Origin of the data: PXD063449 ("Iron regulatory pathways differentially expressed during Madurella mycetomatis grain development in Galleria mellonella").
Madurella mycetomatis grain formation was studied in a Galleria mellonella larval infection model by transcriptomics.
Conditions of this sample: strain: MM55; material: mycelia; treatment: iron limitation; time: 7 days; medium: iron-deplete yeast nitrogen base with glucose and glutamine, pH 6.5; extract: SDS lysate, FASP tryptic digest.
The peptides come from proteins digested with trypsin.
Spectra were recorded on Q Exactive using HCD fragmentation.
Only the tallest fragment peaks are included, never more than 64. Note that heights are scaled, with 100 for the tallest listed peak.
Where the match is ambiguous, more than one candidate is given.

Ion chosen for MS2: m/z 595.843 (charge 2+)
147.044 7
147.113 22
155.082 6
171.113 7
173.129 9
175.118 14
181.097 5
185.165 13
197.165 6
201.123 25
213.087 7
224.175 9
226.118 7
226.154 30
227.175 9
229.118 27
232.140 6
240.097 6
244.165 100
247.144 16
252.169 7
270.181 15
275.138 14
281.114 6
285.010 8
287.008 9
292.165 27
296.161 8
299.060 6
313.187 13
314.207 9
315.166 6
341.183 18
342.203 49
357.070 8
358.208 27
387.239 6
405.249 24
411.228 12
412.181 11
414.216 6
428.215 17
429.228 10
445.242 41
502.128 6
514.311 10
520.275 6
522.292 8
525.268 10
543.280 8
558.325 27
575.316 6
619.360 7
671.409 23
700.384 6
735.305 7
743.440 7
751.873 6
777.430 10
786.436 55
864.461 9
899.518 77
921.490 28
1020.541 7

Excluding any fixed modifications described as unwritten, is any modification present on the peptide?
The answer is no.

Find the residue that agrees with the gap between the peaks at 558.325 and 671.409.
Observed difference: 113.084. Matching residue: leucine or isoleucine (L/I). Residue mass: 113.084.

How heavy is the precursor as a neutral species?
1189.671 Da, i.e. (m/z − 1.00728) × 2.

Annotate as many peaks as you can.
y1 = 147.113; y2 = 244.165; y3 = 358.208; y4 = 445.242; y5 = 558.325; y6 = 671.409; y7 = 786.436; y8 = 899.518; y9(2+) = 514.311; b2 = 292.165; b3 = 405.249; b4 = 520.275; y2-H2O = 226.154; y3-NH3 = 341.183; y4-NH3 = 428.215; b2-NH3 = 275.138; b3-H2O = 387.239; int. LS-CO = 173.129; int. LS = 201.123; int. IL = 227.175; int. ID = 229.118; int. ILS = 314.207; int. LSN = 315.166; int. IDI = 342.203

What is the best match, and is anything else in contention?
YKIDILSNPK
Probability correct: 99%
Not ruled out: n/a

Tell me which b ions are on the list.
b2, b3 and b4.